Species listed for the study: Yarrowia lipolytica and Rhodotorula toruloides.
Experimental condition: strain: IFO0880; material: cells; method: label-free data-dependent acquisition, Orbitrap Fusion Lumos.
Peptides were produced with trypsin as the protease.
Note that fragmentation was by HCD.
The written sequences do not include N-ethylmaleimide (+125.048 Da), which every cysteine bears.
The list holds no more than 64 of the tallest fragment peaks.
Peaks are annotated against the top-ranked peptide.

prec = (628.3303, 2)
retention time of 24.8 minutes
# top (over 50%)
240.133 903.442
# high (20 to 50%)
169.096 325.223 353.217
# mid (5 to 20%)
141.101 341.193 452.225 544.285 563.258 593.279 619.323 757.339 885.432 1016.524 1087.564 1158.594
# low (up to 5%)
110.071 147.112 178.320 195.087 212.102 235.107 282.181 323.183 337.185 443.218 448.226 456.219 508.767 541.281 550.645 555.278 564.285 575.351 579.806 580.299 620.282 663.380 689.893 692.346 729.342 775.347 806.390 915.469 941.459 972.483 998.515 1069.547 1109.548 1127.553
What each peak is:
ion	m/z
y1	147.112
y3	341.193
y4	456.219
y5	593.279
y6	692.346
y7	806.390
y8	903.442
y8++	452.225
y9	1016.524
y9++	508.767
y10	1087.564
y10++	544.285
y11	1158.594
y11++	579.806
b2	169.096
b3	240.133
b4	353.217
b7	663.380
b9	915.469
b10	972.483
b11	1109.548
b11++	555.278
y3-H2O	323.183
y8-H2O	885.432
y8-H2O++	443.218
y9-H2O	998.515
y10-H2O	1069.547
a2	141.101
a4	325.223
parent-H2O++	619.323
int. GH	195.087
int. PN	212.102
int. ALP	282.181
int. PNVHD	563.258
int. PNVHDG	620.282
immonium H	110.071
Leading candidate: PAALPNVHDGHK
Probability: 99%
PTMs: none | Elemental formula: C55H86N18O16 | Explained intensity: 92% | Backbone bonds with an ion: 11 of 11 | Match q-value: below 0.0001 | Precursor neutral mass: 1254.646 Da | Cleavage: one end was not made by the enzyme